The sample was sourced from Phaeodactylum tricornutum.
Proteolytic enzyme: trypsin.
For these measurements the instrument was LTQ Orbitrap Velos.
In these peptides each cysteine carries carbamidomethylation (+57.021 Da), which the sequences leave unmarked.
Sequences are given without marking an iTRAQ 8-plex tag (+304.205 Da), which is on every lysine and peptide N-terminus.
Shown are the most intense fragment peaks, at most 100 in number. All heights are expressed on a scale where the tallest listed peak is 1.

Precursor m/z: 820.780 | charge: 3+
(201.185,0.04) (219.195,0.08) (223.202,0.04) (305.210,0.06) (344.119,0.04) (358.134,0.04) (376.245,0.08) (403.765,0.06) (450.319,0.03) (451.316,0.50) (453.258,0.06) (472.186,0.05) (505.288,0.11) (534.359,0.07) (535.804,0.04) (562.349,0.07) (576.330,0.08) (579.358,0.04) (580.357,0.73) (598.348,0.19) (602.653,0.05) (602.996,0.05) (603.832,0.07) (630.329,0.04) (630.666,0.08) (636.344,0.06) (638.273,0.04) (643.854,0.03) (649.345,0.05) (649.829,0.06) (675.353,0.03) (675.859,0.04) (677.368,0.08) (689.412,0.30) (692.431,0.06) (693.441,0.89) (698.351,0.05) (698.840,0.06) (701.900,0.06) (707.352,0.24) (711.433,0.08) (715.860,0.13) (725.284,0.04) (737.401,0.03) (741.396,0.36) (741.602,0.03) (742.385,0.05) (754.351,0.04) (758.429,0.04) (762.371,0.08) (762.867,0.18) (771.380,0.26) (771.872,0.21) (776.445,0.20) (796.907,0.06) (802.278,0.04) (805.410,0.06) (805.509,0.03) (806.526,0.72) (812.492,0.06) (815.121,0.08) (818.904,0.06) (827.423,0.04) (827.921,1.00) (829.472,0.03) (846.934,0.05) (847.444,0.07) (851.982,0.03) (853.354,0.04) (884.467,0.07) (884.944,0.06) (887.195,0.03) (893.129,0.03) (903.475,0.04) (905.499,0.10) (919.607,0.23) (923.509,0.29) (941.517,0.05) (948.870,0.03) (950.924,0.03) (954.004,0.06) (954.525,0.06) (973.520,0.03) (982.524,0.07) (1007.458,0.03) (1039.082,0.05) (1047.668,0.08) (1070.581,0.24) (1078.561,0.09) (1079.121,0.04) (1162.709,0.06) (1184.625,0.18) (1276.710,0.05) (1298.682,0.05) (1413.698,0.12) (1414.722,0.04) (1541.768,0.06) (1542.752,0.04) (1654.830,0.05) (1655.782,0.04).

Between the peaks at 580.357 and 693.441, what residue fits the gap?
Gap: 113.084 | Match: leucine or isoleucine (L/I) | Residue mass: 113.084

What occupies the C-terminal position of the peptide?
K, that is, lysine.

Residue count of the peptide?
16 residues long.

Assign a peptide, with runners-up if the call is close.
AEALSFFNNDQLLLEK
Match confidence: probable

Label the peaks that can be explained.
y1 451.316
y2 580.357
y3 693.441
y4 806.526
y4 2+ 403.765
y5 919.607
y6 1047.668
y7 1162.709
b1 376.245
b2 505.288
b3 576.330
b4 689.412
b5 776.445
b6 923.509
b7 1070.581
b8 1184.625
b9 1298.682
b10 1413.698
b11 1541.768
b12 1654.830
y2-H2O 562.349
b5-H2O 758.429
b6-H2O 905.499
precursor-NH3 3+ 815.121
int NND 344.119
int NDQ 358.134
intact tag 305.210

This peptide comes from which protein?
Biotin carboxylase C-terminal domain-containing protein (PTTT1_LOCUS35139, A0A8J9SAT3), residues 183 to 198.

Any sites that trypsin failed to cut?
No.

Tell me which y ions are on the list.
y1, y2, y3, y4, y5, y6 and y7.